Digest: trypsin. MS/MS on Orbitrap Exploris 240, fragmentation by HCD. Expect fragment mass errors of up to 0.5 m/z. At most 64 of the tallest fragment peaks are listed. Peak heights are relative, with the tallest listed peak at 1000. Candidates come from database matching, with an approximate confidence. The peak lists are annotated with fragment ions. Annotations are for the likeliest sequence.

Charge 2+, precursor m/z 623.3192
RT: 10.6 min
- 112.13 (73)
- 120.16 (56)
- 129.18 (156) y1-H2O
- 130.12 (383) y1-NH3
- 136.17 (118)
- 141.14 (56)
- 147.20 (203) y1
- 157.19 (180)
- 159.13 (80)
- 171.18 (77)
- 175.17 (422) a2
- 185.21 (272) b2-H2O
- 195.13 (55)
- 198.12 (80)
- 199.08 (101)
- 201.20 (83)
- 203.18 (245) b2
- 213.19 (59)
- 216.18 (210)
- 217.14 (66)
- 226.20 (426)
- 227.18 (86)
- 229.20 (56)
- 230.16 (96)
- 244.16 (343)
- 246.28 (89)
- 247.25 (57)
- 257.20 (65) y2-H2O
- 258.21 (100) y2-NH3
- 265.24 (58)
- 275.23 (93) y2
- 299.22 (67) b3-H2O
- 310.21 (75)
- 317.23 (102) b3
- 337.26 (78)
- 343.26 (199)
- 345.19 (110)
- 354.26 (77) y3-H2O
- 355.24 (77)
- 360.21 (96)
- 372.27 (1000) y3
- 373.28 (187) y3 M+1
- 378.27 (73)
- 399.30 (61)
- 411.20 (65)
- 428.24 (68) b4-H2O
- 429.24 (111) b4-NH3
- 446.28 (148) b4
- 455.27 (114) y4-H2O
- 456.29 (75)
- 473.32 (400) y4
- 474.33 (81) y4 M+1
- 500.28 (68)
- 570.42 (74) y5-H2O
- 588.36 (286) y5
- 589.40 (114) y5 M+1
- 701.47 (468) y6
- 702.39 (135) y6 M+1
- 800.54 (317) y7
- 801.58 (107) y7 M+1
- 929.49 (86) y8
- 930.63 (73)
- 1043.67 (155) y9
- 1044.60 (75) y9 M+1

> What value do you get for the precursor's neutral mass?
The neutral mass is 1244.624 Da, from (m/z − 1.00728) × 2.

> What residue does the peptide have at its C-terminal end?
Lysine, K.

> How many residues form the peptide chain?
The peptide is 11 residues long.

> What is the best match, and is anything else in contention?
TTNEVIDTPQK, 0.99

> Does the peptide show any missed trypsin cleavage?
No site was missed.

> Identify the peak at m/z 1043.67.
m/z 1043.67 corresponds to y9, i.e. the last 9 residues (NEVIDTPQK), charge 1+.

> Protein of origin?
Basement membrane-specific heparan sulfate proteoglycan core protein isoform X32 (LOC409722, A0A7M7MMJ1), residues 2803 to 2813.